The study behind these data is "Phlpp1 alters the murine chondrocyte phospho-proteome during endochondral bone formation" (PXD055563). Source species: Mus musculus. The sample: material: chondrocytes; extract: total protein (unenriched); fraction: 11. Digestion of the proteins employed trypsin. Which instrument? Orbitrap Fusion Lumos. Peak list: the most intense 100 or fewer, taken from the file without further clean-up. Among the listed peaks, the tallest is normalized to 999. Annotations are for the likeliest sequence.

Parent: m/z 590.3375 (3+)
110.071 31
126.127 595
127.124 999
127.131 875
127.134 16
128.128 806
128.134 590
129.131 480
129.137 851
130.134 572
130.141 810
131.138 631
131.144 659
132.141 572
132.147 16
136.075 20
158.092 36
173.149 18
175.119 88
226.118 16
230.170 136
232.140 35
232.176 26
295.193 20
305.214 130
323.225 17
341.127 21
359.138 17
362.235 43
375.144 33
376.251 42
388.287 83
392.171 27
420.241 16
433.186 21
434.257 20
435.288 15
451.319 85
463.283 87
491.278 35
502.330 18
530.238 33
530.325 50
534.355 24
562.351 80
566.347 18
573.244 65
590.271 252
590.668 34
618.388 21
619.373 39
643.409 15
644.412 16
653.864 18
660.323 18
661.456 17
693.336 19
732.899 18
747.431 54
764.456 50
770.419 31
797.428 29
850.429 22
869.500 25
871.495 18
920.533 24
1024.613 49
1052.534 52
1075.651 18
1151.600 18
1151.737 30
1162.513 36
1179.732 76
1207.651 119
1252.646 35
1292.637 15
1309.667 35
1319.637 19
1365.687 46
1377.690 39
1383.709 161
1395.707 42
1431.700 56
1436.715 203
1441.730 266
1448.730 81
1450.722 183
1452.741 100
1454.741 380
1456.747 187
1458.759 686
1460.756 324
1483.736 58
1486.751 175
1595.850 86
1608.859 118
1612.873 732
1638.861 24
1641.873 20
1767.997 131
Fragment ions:
| m/z | ion |
|---|---|
| 126.127 | reporter ion |
| 127.124 | reporter ion |
| 127.131 | reporter ion |
| 127.134 | reporter ion |
| 128.128 | reporter ion |
| 128.134 | reporter ion |
| 129.131 | reporter ion |
| 129.137 | reporter ion |
| 130.134 | reporter ion |
| 130.141 | reporter ion |
| 131.138 | reporter ion |
| 131.144 | reporter ion |
| 132.141 | reporter ion |
| 132.147 | reporter ion |
| 158.092 | y1-NH3 |
| 175.119 | y1 |
| 232.140 | y2 |
| 305.214 | intact tag |
| 362.235 | b1 |
| 375.144 | y3-NH3 |
| 392.171 | y3 |
| 435.288 | a2 |
| 463.283 | b2 |
| 534.355 | a3 |
| 562.351 | b3 |
| 573.244 | y5-NH3 |
| 619.373 | b4 |
| 653.864 | y9^2+ |
| 747.431 | b5 |
| 1151.737 | a6 |
| 1179.732 | b6 |
| 1207.651 | y8 |
Proposed sequence: [TMTpro]-GTVGQK[TMTpro]PTC[Carbamidomethyl]GR 90%
Modifications: a TMTpro tag on the N-terminus, a TMTpro tag on K6 and carbamidomethylation on C9; Molecular formula: C62[13C]14H131N19[15N]4O22S; Mass error: -0.2 ppm; Bonds covered: 9 of 10; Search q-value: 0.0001; Protein match: Protein phosphatase 1 regulatory subunit 1B (Ppp1r1b, Q60829); Protein's organism: Mus musculus; Precursor neutral mass: 1767.991 Da; Residues whose order the peaks leave open: P7-T8